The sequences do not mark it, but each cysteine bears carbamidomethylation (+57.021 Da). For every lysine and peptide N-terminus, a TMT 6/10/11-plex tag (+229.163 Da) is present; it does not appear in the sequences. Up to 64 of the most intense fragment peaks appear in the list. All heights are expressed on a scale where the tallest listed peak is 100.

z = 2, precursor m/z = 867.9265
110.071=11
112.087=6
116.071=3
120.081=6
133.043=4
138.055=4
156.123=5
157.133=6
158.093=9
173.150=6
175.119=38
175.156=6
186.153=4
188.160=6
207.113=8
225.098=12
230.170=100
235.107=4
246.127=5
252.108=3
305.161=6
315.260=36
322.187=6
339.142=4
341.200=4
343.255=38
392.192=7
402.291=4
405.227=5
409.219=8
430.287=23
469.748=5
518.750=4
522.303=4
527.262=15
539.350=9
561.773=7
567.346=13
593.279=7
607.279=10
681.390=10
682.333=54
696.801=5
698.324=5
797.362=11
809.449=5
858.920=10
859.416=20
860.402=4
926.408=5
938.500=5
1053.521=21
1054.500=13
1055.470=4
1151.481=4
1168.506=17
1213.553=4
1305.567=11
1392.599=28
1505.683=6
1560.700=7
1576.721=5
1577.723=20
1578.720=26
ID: ISHNQEDCISFR (0.99)
Molecular formula: C70[13C]4H116N21[15N]O24S
Precursor mass error: +1.5 ppm
Share of listed intensity explained: 80%
Residues the ladder does not order: none
Explained peaks:
110.071=11 "immonium H"
112.087=6 "immonium R-NH3"
116.071=3 "?"
120.081=6 "immonium F"
133.043=4 "immonium C(cam)"
138.055=4 "?"
156.123=5 "?"
157.133=6 "?"
158.093=9 "y1-NH3"
173.150=6 "?"
175.119=38 "y1"
175.156=6 "?"
186.153=4 "?"
188.160=6 "?"
207.113=8 "SF-CO internal"
225.098=12 "SH internal"
230.170=100 "intact tag"
235.107=4 "SF internal"
246.127=5 "?"
252.108=3 "HN internal"
305.161=6 "y2-NH3"
315.260=36 "a1"
322.187=6 "y2"
339.142=4 "SHN internal"
341.200=4 "?"
343.255=38 "b1"
392.192=7 "y3-NH3"
402.291=4 "a2"
405.227=5 "?"
409.219=8 "y3"
430.287=23 "b2"
469.748=5 "b6 2+"
518.750=4 "b7-NH3 2+"
522.303=4 "y4"
527.262=15 "b7 2+"
539.350=9 "a3"
561.773=7 "?"
567.346=13 "b3"
593.279=7 "?"
607.279=10 "b8 2+"
681.390=10 "b4"
682.333=54 "y5"
696.801=5 "y11 2+"
698.324=5 "b10-H2O 2+"
797.362=11 "y6"
809.449=5 "b5"
858.920=10 "p-H2O 2+"
859.416=20 "p-NH3 2+"
860.402=4 "?"
926.408=5 "y7"
938.500=5 "b6"
1053.521=21 "b7"
1054.500=13 "?"
1055.470=4 "?"
1151.481=4 "y9-NH3"
1168.506=17 "y9"
1213.553=4 "b8"
1305.567=11 "y10"
1392.599=28 "y11"
1505.683=6 "?"
1560.700=7 "?"
1576.721=5 "?"
1577.723=20 "?"
1578.720=26 "?"

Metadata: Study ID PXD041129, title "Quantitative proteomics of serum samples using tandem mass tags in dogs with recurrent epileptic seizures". Taxonomy: Canis lupus. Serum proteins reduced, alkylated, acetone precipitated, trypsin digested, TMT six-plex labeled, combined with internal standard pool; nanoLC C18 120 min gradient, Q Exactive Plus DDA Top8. Conditions of this sample: material: serum. Digestion of the proteins employed trypsin.